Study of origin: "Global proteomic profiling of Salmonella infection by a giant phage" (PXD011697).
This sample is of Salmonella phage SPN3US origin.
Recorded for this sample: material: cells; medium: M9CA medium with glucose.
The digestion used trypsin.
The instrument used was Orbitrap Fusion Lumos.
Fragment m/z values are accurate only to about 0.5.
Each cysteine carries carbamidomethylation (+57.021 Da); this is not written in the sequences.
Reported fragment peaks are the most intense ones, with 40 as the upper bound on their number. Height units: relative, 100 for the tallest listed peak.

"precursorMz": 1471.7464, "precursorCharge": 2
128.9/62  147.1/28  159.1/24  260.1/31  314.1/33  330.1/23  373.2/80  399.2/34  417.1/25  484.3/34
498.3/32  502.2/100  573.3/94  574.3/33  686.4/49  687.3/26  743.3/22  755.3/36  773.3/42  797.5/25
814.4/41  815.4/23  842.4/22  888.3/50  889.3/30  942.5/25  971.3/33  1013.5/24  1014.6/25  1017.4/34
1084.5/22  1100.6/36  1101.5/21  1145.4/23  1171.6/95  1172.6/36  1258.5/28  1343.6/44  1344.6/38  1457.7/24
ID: SVN(+0.98)DVKEDEQILDIGDASAQQLAEILK
Confidence: 0.90
Theoretical neutral mass: 2941.4768 Da
Explained intensity: 82%
Bond coverage: 18 of 26
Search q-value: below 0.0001
Peak annotations:
* 147.1 = y1
* 260.1 = y2
* 373.2 = y3
* 502.2 = y4
* 573.3 = y5
* 686.4 = y6
* 814.4 = y7
* 942.5 = y8
* 1013.5 = y9
* 1100.6 = y10
* 1171.6 = y11
* 1343.6 = y13
* 417.1 = b4
* 773.3 = b7
* 888.3 = b8
* 1017.4 = b9
* 1145.4 = b10
* 1258.5 = b11
* 128.9 = y1-H2O
* 484.3 = y4-H2O
* 797.5 = y7-NH3
* 755.3 = b7-H2O
* 159.1 = a2
* 574.3 = y5 M+1
* 687.3 = y6 M+1
* 815.4 = y7 M+1
* 889.3 = b8 M+1
* 1101.5 = y10 M+1
* 1172.6 = y11 M+1
* 1344.6 = y13 M+1